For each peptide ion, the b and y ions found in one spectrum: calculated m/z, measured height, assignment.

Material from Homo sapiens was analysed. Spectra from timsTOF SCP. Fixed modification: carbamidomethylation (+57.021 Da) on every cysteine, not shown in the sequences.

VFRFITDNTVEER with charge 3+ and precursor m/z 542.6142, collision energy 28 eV
* pic 1094.563 / 72 [b9]
* pic 963.438 / 41 [y8]
* pic 764.445 / 43 [b6]
* pic 747.363 / 11 [y6]
* pic 690.349 / 66 [y11++]
* pic 663.398 / 48 [b5]
* pic 633.320 / 43 [y5]
* pic 550.314 / 26 [b4]
* pic 532.273 / 92 [y4]
* pic 482.223 / 76 [y8++]
* pic 440.240 / 67 [b7++]
* pic 433.204 / 39 [y3]
* pic 403.245 / 100 [b3]
* pic 304.162 / 66 [y2]

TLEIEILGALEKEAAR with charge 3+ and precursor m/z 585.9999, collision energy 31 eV
* pic 1057.600 / 10 [y10]
* pic 944.516 / 32 [y9]
* pic 771.430 / 35 [y14++]
* pic 703.373 / 62 [y6]
* pic 650.367 / 63 [y12++]
* pic 529.304 / 100 [y10++]
* pic 472.762 / 55 [y9++]
* pic 457.266 / 35 [b4]
* pic 446.236 / 32 [y4]
* pic 444.251 / 79 [y8++]
* pic 317.193 / 42 [y3]
* pic 215.139 / 10 [b2]

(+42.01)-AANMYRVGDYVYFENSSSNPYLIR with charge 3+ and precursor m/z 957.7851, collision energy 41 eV
* pic 1445.652 / 75 [b12]
* pic 1282.589 / 27 [b11]
* pic 1183.520 / 25 [b10]
* pic 1150.585 / 84 [y10]
* pic 1036.542 / 66 [y9]
* pic 1020.457 / 44 [b9]
* pic 1005.439 / 50 [b17++]
* pic 949.510 / 86 [y8]
* pic 862.478 / 83 [y7]
* pic 848.408 / 22 [b7]
* pic 795.383 / 74 [y13++]
* pic 775.446 / 39 [y6]
* pic 749.340 / 36 [b6]
* pic 723.330 / 45 [b12++]
* pic 661.403 / 35 [y5]
* pic 641.798 / 47 [b11++]
* pic 640.318 / 11 [y11++]
* pic 593.239 / 11 [b5]
* pic 592.264 / 82 [b10++]
* pic 575.796 / 78 [y10++]
* pic 564.350 / 26 [y4]
* pic 510.732 / 82 [b9++]
* pic 430.175 / 34 [b4]
* pic 401.287 / 74 [y3]
* pic 331.205 / 82 [y5++]
* pic 299.135 / 31 [b3]
* pic 288.203 / 100 [y2]

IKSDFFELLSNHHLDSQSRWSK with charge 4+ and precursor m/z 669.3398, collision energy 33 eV
* pic 1243.618 / 19 [y10]
* pic 1106.559 / 15 [y9]
* pic 1042.519 / 52 [y17++]
* pic 993.475 / 7 [y8]
* pic 980.509 / 15 [b8]
* pic 968.985 / 16 [y16++]
* pic 904.464 / 70 [y15++]
* pic 878.448 / 21 [y7]
* pic 867.425 / 61 [b7]
* pic 847.922 / 86 [y14++]
* pic 791.416 / 35 [y6]
* pic 791.379 / 46 [y13++]
* pic 738.382 / 30 [b6]
* pic 690.842 / 54 [y11++]
* pic 663.357 / 25 [y5]
* pic 622.313 / 63 [y10++]
* pic 591.314 / 34 [b5]
* pic 576.325 / 20 [y4]
* pic 553.783 / 42 [y9++]
* pic 490.758 / 100 [b8++]
* pic 444.245 / 37 [b4]
* pic 439.728 / 51 [y7++]
* pic 434.216 / 100 [b7++]
* pic 420.224 / 41 [y3]
* pic 329.218 / 51 [b3]
* pic 242.186 / 32 [b2]

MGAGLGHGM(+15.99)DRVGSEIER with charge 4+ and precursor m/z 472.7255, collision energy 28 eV
* pic 814.894 / 100 [y15++]
* pic 789.410 / 20 [y7]
* pic 701.331 / 53 [y12++]
* pic 690.342 / 64 [y6]
* pic 633.320 / 69 [y5]
* pic 632.801 / 9 [y11++]
* pic 546.288 / 97 [y4]
* pic 530.773 / 52 [y9++]
* pic 487.233 / 91 [b6]
* pic 473.259 / 80 [y8++]
* pic 430.212 / 88 [b5]
* pic 417.246 / 59 [y3]
* pic 395.209 / 23 [y7++]

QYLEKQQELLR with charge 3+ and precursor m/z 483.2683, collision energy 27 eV
* pic 1043.584 / 50 [y8]
* pic 914.542 / 19 [y7]
* pic 790.409 / 6 [b6]
* pic 786.447 / 53 [y6]
* pic 658.388 / 100 [y5]
* pic 578.838 / 36 [y9++]
* pic 534.256 / 12 [b4]
* pic 530.330 / 58 [y4]
* pic 522.296 / 45 [y8++]
* pic 457.775 / 29 [y7++]
* pic 401.287 / 41 [y3]
* pic 288.203 / 34 [y2]

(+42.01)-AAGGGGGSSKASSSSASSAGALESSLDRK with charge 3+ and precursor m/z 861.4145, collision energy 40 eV
* pic 1233.643 / 21 [y12]
* pic 1075.574 / 46 [y10]
* pic 947.516 / 64 [y8]
* pic 843.396 / 18 [b11]
* pic 834.432 / 30 [y7]
* pic 818.364 / 61 [b21++]
* pic 783.392 / 10 [y16++]
* pic 739.876 / 50 [y15++]
* pic 705.389 / 49 [y6]
* pic 675.300 / 90 [b17++]
* pic 644.263 / 68 [b9]
* pic 618.357 / 50 [y5]
* pic 617.325 / 100 [y12++]
* pic 538.291 / 39 [y10++]
* pic 413.178 / 50 [b6]
* pic 356.156 / 35 [b5]
* pic 303.214 / 43 [y2]
* pic 299.135 / 33 [b4]

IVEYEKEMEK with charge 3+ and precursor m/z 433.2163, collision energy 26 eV
* pic 956.439 / 26 [y7]
* pic 793.376 / 43 [y6]
* pic 664.333 / 16 [y5]
* pic 592.779 / 100 [y9++]
* pic 543.245 / 91 [y8++]
* pic 536.238 / 73 [y4]
* pic 407.196 / 81 [y3]
* pic 276.155 / 23 [y2]

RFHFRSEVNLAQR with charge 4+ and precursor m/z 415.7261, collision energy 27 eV
* pic 916.485 / 24 [y8]
* pic 831.437 / 24 [b6]
* pic 744.405 / 12 [b5]
* pic 601.342 / 29 [y5]
* pic 588.304 / 31 [b4]
* pic 587.299 / 50 [b9++]
* pic 530.278 / 31 [b8++]
* pic 487.299 / 33 [y4]
* pic 480.744 / 100 [b7++]
* pic 458.746 / 47 [y8++]
* pic 441.236 / 51 [b3]
* pic 416.222 / 39 [b6++]
* pic 374.215 / 55 [y3]
* pic 372.706 / 43 [b5++]
* pic 304.177 / 54 [b2]
* pic 303.178 / 87 [y2]
* pic 244.153 / 26 [y4++]
* pic 221.121 / 40 [b3++]

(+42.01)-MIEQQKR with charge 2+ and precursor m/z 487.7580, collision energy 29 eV
* pic 801.458 / 85 [y6]
* pic 688.374 / 100 [y5]
* pic 559.331 / 53 [y4]
* pic 431.272 / 40 [y3]
* pic 416.185 / 25 [b3]
* pic 287.142 / 33 [b2]

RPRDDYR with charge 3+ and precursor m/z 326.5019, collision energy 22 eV
* pic 568.236 / 26 [y4]
* pic 453.209 / 59 [y3]
* pic 411.199 / 34 [y6++]
* pic 338.182 / 92 [y2]
* pic 320.662 / 100 [b5++]
* pic 254.161 / 52 [b2]

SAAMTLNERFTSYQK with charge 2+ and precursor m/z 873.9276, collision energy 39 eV
* pic 1172.569 / 89 [y9]
* pic 974.472 / 33 [b9]
* pic 626.314 / 59 [y5]
* pic 575.286 / 100 [b6]
* pic 525.267 / 43 [y4]
* pic 462.202 / 20 [b5]
* pic 438.235 / 100 [y3]
* pic 361.154 / 91 [b4]
* pic 275.171 / 39 [y2]

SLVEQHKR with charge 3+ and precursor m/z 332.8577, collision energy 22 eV
* pic 697.374 / 15 [y5]
* pic 568.331 / 88 [y4]
* pic 440.273 / 78 [y3]
* pic 398.725 / 100 [y6++]
* pic 349.191 / 79 [y5++]
* pic 201.123 / 51 [b2]